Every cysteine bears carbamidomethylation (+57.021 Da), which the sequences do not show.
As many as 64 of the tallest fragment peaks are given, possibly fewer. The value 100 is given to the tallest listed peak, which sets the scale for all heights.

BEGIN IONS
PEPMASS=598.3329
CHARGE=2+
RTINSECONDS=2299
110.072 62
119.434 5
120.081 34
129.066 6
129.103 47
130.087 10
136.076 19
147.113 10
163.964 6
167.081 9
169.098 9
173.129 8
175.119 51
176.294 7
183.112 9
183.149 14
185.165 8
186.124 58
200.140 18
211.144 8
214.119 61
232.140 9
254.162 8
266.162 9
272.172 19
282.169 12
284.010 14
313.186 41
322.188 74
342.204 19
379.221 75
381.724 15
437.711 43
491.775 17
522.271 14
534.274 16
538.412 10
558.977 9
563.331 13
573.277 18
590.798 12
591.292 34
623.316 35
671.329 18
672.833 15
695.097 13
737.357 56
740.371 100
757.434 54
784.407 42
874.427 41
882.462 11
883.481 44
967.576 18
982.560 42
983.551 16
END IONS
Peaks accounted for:
y1+: 175.119
y2+: 322.188
y4+: 534.274
y5+: 671.329
y6+: 784.407
y7+: 883.481
y8+: 982.560
y8++: 491.775
b2+: 214.119
b3+: 313.186
a2+: 186.124
imm(H): 110.072
imm(F): 120.081
Candidates, best first: {"NVVVIHPDFR": "99%"}
Modifications: none
Formula: C55H86N16O14
Species: Homo sapiens
Stretches of unproven order: N1-V2, P7-D8

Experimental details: The sample comes from Homo sapiens. Fragmentation was done with HCD.